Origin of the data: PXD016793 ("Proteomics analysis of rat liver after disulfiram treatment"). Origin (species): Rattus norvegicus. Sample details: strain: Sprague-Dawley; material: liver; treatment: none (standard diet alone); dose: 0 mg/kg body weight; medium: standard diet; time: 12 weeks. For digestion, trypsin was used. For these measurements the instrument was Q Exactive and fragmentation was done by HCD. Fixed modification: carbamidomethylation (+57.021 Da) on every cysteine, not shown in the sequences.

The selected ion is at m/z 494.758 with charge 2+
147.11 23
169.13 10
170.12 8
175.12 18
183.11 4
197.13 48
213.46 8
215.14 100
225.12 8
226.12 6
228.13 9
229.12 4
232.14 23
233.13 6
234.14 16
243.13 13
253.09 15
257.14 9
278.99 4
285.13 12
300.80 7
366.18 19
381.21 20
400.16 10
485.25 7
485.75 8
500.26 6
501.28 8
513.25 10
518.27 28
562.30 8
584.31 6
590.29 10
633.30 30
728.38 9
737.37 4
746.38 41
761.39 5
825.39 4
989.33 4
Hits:
1. EILDHFSK: almost certain
Calculated monoisotopic mass: 987.5025 Da; Intensity explained: 66%; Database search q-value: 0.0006; Protein: Estradiol 17-beta-dehydrogenase 2 (Hsd17b2, Q62730); Taxon: Rattus norvegicus; Measured neutral mass: 987.501 Da
Fragment annotation:
* 147.11 = y1
* 234.14 = y2
* 381.21 = y3
* 518.27 = y4
* 633.30 = y5
* 746.38 = y6
* 243.13 = b2
* 500.26 = y4-H2O
* 728.38 = y6-H2O
* 225.12 = b2-H2O
* 590.29 = b5-H2O
* 215.14 = a2
* 485.75 = p-H2O 2+
* 229.12 = internal LD
* 253.09 = internal DH
* 257.14 = internal HF-CO
* 285.13 = internal HF
* 366.18 = internal LDH
* 400.16 = internal DHF
* 513.25 = internal LDHF